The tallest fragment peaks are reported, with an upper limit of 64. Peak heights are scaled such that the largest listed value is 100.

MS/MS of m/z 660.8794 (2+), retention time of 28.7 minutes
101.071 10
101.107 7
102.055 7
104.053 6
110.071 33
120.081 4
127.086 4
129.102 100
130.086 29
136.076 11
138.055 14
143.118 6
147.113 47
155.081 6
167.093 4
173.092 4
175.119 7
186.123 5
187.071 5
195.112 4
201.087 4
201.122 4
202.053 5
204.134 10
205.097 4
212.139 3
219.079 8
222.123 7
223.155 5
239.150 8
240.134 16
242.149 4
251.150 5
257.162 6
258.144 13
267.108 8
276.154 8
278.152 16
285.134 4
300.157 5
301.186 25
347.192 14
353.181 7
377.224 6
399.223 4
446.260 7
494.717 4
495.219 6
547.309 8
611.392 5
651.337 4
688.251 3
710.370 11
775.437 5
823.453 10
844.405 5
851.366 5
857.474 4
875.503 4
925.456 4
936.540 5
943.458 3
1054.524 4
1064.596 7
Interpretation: KQQLLYTVAEK
ID confidence: very strong, 99%
Runners-up: -
Modified residues: none | Elemental formula: C60H101N15O18 | Calculated monoisotopic mass: 1319.7449 Da | Explained intensity: 55% | Bonds covered: 9 of 10 | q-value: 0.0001 | Taxon: Escherichia coli | Order not shown by the fragments: K1-Q2
Assigned peaks: 101.071: imm. Q | 101.107: a1 | 102.055: imm. E | 129.102: y1-H2O | 130.086: y1-NH3 | 136.076: imm. Y | 147.113: y1 | 239.150: b2-H2O | 240.134: b2-NH3 | 257.162: b2 | 258.144: y2-H2O | 276.154: y2 | 300.157: internal VAE | 347.192: y3 | 446.260: y4 | 547.309: y5 | 611.392: b5 | 710.370: y6 | 823.453: y7 | 875.503: b7 | 936.540: y8 | 1064.596: y9

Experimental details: Biological source: Escherichia coli. Proteolytic enzyme: trypsin. The mass spectrometer used was Q Exactive, with HCD as the fragmentation method.